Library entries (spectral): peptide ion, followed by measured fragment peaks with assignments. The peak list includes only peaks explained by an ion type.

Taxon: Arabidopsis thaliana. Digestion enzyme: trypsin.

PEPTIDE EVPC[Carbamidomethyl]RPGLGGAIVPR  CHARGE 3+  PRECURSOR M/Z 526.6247
	mz 675.38 abund 100 [y13(2+)]
	mz 450.59 abund 53 [y13(3+)]
	mz 201.12 abund 24 [a2]
	mz 626.85 abund 17 [y12(2+)]
	mz 272.17 abund 6 [y2]
	mz 229.12 abund 6 [b2]
	mz 371.24 abund 5 [y3]
	mz 546.84 abund 5 [y11(2+)]
	mz 175.12 abund 5 [y1]
	mz 936.56 abund 4 [y10]
	mz 669.40 abund 4 [y7]
	mz 484.32 abund 3 [y4]
	mz 255.14 abund 3 [y2-NH3]
	mz 414.19 abund 2 [int PC[Carbamidomethyl]R]
	mz 211.11 abund 2 [b2-H2O]
Estimated confidence: high, 99%